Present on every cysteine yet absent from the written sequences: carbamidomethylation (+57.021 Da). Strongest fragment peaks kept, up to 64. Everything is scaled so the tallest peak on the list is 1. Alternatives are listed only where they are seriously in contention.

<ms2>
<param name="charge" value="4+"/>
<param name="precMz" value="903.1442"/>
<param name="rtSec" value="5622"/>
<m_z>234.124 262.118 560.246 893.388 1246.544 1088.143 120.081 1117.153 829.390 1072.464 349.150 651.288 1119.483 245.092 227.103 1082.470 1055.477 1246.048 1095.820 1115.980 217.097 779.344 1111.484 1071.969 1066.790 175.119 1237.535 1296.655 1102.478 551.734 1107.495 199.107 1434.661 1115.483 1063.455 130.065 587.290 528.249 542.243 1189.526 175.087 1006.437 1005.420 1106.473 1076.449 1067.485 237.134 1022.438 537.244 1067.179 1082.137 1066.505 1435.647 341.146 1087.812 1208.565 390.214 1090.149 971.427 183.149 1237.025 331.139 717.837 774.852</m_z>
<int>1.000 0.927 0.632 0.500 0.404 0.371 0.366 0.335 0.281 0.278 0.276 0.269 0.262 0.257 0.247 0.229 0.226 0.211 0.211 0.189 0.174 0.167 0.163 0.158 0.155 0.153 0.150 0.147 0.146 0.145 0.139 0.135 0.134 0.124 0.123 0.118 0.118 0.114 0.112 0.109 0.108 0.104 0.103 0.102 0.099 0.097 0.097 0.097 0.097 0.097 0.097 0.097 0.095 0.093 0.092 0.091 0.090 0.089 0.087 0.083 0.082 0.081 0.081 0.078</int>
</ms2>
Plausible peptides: {"NFSPLTDDHLFQADRENSDSSNPENQNM[Oxidation]NTR": "90%"}
Mods: oxidation on M28
Formula: C146H221N47O59S
Calculated mass: 3608.5458 Da
Precursor error: +0.5 ppm
Backbone bonds with an ion: 10 of 30
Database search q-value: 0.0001
Protein: Protein phosphatase 1 regulatory subunit 3A (Ppp1r3a, Q99MR9)
Protein's organism: Mus musculus
Interpreted peaks: y_1 (175.119); y_3 (390.214); y_4 (537.244); y_5 (651.288); y_6 (779.344); y_7 (893.388); y_8 (1022.438); y_9 (1119.483); y_9++ (560.246); y_28+++ (1087.812); b_2 (262.118); b_3 (349.150); b_22++ (1246.048); y_5-CH4SO (587.290); y_7-CH4SO (829.390); y_9-CH4SO++ (528.249); y_9-NH3++ (551.734); b_2-NH3 (245.092); b_3-H2O (331.139); b_22-H2O++ (1237.025); b_22-NH3++ (1237.535); a_2 (234.124); internal PE-CO (199.107); internal PE (227.103); internal NPE (341.146); internal PLTDD (542.243); imm(F) (120.081); b_22++ isotope (1246.544)

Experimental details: Sampled organism(s): Mus musculus. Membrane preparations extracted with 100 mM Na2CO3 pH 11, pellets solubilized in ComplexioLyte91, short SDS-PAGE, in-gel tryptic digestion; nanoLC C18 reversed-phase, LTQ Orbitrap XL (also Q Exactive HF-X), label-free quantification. Enzyme: trypsin.